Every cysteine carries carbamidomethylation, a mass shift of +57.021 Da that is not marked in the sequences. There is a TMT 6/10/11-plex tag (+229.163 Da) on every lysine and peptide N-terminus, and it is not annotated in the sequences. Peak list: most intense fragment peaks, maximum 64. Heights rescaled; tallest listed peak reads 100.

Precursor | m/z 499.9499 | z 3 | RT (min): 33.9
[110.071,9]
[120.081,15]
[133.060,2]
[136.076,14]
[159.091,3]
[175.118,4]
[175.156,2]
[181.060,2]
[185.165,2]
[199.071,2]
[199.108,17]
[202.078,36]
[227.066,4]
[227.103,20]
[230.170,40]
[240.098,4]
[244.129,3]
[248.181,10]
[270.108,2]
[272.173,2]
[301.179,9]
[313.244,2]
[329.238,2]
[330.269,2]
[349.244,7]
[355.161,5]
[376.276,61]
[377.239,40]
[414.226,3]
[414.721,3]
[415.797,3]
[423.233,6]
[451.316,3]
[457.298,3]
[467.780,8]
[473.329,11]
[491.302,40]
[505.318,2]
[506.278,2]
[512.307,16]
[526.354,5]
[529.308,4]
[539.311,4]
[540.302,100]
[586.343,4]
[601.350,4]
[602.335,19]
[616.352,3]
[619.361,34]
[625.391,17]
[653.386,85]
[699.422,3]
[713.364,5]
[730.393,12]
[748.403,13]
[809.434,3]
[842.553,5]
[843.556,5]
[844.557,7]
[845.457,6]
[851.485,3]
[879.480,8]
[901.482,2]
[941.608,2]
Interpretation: FYLPEQDK
Reliability: near certain, 99%
Mods: only the fixed ones | Calculated monoisotopic mass: 1496.8281 Da | Precursor mass error: -0.1 ppm | Cleavages seen: 7 of 7 | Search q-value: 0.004 | Protein: Large ribosomal subunit protein bL28 (rpmB, A0A1Z3W4J5)
Assignments: 540.302 -> b2, 653.386 -> b3, 376.276 -> y1, 377.239 -> b1, 491.302 -> y2, 230.170 -> intact tag, 619.361 -> y3, 227.103 -> PE internal, 602.335 -> y3-NH3, 199.108 -> PE-CO internal, 625.391 -> a3, 512.307 -> a2, 120.081 -> F immonium, 136.076 -> Y immonium, 748.403 -> y4, 730.393 -> y4-H2O, 301.179 -> y3-H2O++, 879.480 -> b5, 349.244 -> a1, 845.457 -> y5, 423.233 -> y5++, 355.161 -> PEQ internal, 601.350 -> y3-H2O, 414.721 -> y5-NH3++, 851.485 -> a5, 414.226 -> y5-H2O++

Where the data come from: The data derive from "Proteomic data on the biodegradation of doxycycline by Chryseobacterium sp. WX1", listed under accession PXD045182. Sampled organism(s): Chryseobacterium sp. P567. Conditions of this sample: strain: WX1; material: cells; time: 24 h; medium: doxycycline degradation medium. The peptides result from digestion with trypsin. MS2 spectra: HCD, acquired on Orbitrap Exploris 480.